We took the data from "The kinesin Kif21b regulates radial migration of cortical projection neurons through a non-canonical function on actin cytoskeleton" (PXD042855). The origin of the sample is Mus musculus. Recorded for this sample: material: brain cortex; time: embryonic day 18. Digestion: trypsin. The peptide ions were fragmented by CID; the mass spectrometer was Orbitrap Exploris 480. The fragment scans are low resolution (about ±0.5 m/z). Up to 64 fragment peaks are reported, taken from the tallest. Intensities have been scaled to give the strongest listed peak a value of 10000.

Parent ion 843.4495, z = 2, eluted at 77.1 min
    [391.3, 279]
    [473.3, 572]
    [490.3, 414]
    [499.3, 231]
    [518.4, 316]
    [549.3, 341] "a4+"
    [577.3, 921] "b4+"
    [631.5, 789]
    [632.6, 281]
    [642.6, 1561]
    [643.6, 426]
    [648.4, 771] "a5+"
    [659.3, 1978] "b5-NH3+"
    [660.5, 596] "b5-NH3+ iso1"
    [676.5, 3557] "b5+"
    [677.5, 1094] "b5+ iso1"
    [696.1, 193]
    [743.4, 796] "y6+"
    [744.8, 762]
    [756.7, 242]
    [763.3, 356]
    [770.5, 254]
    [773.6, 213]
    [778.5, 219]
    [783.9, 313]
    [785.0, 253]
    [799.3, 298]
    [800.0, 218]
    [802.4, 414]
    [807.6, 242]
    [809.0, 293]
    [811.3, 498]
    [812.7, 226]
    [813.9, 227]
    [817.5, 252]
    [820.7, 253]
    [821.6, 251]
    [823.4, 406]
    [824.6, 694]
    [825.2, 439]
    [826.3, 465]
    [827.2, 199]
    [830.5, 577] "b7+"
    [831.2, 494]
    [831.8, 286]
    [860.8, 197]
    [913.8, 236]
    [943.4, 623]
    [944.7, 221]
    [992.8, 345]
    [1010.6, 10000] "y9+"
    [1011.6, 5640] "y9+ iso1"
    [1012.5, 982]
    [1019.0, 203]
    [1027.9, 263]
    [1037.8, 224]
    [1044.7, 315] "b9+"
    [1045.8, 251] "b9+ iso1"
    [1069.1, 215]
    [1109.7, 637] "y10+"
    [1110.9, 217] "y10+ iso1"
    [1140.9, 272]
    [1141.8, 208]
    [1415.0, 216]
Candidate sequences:
1. LWNYVPGLTPC[+57.0215]LPR (confidence 99%)
Mods: carbamidomethylation on C11; Formula: C79H120N20O19S; Precursor error: +5.0 ppm; Intensity explained: 61%; Protein: Kinesin-like protein KIF21B (Kif21b, Q9QXL1); Organism: Mus musculus; Residues the ladder does not order: L1-Y4, P6-G7, P10-R14